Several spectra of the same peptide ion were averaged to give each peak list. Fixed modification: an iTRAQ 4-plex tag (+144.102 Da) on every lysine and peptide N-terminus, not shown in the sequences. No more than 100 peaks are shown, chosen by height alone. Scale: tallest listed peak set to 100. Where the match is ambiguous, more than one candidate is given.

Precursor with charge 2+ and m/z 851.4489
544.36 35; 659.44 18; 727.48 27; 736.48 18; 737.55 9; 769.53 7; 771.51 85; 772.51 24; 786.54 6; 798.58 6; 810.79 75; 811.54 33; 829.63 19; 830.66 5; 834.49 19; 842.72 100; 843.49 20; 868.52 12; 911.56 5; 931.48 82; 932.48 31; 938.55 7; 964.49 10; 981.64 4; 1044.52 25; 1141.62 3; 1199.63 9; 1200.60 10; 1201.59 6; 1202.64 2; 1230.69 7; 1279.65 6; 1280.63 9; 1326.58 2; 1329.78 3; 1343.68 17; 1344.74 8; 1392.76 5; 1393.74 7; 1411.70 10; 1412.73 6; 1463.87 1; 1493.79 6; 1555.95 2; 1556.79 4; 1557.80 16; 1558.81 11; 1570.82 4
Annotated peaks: 727.48 -> y5+, 931.48 -> y7+, 1044.52 -> y8+, 1343.68 -> y11+, 544.36 -> b4+, 771.51 -> b6+, 1280.63 -> b11+, 1411.70 -> b12+, 1141.62 -> y9-NH3+, 1326.58 -> y11-NH3+, 1393.74 -> b12-H2O+, 842.72 -> precursor-H2O++, 772.51 -> b6+ isotope, 932.48 -> y7+ isotope, 1344.74 -> y11+ isotope, 1412.73 -> b12+ isotope
Assignment: TINANIGM(ox)FGTMK
How sure: 0.99
Alternatives: -
Mods: oxidation on M8
Calculated mass: 1700.8833 Da
Share of listed intensity explained: 56%
Backbone bonds with an ion: 7 of 12
Protein: ATP synthase subunit b, chloroplastic (atpF, P56759)
Species: Arabidopsis thaliana

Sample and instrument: The origin of the sample is Arabidopsis thaliana. Fragmentation type: CID. Fragment m/z values are accurate only to about 0.5.